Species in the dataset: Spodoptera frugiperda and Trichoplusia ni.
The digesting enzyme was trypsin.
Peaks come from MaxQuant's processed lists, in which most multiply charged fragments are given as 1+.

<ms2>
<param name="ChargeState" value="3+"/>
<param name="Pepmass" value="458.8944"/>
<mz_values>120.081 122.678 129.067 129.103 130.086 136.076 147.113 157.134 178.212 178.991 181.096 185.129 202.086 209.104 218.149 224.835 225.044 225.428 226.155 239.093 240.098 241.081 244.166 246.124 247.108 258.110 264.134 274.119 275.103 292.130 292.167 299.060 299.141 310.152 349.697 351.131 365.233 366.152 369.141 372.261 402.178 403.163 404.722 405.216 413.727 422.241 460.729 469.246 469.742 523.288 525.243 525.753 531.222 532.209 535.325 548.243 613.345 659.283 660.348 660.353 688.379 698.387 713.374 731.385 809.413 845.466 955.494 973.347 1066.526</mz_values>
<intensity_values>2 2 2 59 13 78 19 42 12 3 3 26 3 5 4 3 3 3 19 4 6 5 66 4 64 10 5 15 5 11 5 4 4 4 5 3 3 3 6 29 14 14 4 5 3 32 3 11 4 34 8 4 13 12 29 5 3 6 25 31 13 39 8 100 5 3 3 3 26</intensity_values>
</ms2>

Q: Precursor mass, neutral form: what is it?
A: Neutral mass = 3 × (m/z − 1.00728) = 1373.661 Da.

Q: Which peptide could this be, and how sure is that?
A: QYQEQYYKPK
P(correct): 0.99

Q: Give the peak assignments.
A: y1 147.113; y2 244.166; y3 372.261; y4 535.325; y5 698.387; y5++ 349.697; y6++ 413.727; y7 955.494; b2 292.130; y1-H2O 129.103; y1-NH3 130.086; y2-H2O 226.155; y6-NH3 809.413; y6-NH3++ 405.216; y7-H2O++ 469.246; y8-NH3 1066.526; b2-H2O 274.119; b2-NH3 275.103; b3-H2O 402.178; b3-NH3 403.163; b4-H2O 531.222; b4-NH3 532.209; b5-H2O 659.283; a2 264.134; int. QE-H2O 240.098; int. QE 258.110; int. YK 292.167; immonium Y 136.076

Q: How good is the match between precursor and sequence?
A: By calculation the m/z is 458.8945, which means an error of -0.1 ppm.